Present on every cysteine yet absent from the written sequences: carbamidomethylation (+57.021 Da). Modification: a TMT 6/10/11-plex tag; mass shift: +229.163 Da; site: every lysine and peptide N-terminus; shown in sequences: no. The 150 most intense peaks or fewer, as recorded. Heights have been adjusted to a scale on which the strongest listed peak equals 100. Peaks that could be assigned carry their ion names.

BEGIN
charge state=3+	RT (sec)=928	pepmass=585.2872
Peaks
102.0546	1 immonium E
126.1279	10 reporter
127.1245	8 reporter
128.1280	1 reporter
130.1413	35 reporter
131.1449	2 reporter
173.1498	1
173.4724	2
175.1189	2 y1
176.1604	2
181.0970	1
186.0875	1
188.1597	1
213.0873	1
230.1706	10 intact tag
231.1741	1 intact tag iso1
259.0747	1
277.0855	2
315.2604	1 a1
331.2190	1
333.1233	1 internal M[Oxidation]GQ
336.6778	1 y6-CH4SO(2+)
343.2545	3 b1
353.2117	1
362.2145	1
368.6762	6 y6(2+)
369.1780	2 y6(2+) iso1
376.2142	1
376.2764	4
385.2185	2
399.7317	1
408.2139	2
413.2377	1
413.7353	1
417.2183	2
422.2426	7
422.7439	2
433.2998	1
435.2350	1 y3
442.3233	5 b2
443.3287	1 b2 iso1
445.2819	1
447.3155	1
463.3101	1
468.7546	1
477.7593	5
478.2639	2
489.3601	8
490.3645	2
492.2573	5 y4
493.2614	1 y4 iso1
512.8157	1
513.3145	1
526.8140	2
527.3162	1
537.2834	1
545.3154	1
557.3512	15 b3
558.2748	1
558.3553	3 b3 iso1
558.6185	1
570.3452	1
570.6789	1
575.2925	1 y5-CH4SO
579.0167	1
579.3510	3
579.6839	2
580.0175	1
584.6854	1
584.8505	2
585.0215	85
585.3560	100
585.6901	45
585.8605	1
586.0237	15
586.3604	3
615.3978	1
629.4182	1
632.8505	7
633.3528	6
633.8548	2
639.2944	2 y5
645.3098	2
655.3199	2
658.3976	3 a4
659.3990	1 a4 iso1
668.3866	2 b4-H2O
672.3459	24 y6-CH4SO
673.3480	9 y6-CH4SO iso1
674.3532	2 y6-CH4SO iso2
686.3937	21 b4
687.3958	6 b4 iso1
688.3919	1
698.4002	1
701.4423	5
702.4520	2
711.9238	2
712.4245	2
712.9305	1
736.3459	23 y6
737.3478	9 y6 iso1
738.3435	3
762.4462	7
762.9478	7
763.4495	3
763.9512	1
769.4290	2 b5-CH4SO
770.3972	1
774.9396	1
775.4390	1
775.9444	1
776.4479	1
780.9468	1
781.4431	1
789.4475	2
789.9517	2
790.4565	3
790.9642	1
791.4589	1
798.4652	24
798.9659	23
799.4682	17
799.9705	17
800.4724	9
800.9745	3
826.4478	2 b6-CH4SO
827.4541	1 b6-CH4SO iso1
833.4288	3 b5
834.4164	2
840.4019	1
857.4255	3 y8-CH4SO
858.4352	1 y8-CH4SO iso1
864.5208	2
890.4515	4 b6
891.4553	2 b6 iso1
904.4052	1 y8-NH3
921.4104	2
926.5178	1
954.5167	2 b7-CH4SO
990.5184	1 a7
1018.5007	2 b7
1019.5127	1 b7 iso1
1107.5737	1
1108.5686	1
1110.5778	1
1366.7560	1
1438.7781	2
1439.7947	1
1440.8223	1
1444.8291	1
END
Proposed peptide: LVDEM[Oxidation]GQPM[Oxidation]GPYR - 0.99
Theoretical neutral mass: 1752.8378 Da
Bonds covered: 11 of 12
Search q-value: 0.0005
Residues whose order the peaks leave open: P11-Y12

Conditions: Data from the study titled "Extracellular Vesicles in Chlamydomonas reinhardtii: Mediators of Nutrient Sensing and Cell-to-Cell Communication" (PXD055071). organism=Chlamydomonas reinhardtii. Sample conditions: material: extracellular vesicles from culture medium. Protein digestion was performed with trypsin. The mass spectrometer used was Orbitrap Fusion, with HCD as the fragmentation method.